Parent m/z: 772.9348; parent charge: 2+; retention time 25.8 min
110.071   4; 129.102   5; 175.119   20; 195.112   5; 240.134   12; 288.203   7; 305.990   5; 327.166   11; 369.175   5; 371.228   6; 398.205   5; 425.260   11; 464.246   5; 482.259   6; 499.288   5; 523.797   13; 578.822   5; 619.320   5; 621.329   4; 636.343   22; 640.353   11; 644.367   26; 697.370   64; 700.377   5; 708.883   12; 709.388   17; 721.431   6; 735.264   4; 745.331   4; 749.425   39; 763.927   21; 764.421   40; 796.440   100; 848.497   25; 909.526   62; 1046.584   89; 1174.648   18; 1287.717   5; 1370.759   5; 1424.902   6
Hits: {"KELQHIVGSQHIR": "high"}
PTMs: none
Theoretical neutral mass: 1543.8583 Da
Precursor mass error: -2.1 ppm
Explained intensity: 92%
Backbone bonds with an ion: 11 of 12
From protein: Tumor necrosis factor ligand superfamily member 11 (TNFSF11, O14788)
Species: Homo sapiens
Observed mass: 1543.855 Da
Identified fragments:
110.071 imm(H)
175.119 y1
240.134 b2-18
288.203 y2
371.228 b3
425.260 y3
482.259 b4-17
499.288 b4
523.797 y9^2
578.822 y10-18^2
619.320 b5-17
636.343 b5
640.353 y5
644.367 y11^2
697.370 y6
700.377 y12-17^2
708.883 y12^2
709.388 y12^2+i
721.431 a6
749.425 b6
763.927 precursor-18^2
764.421 precursor-17^2
796.440 y7
848.497 b7
909.526 y8
1046.584 y9
1174.648 y10
1287.717 y11
1370.759 b12

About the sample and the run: Species of origin: Homo sapiens. Fragmentation used: HCD.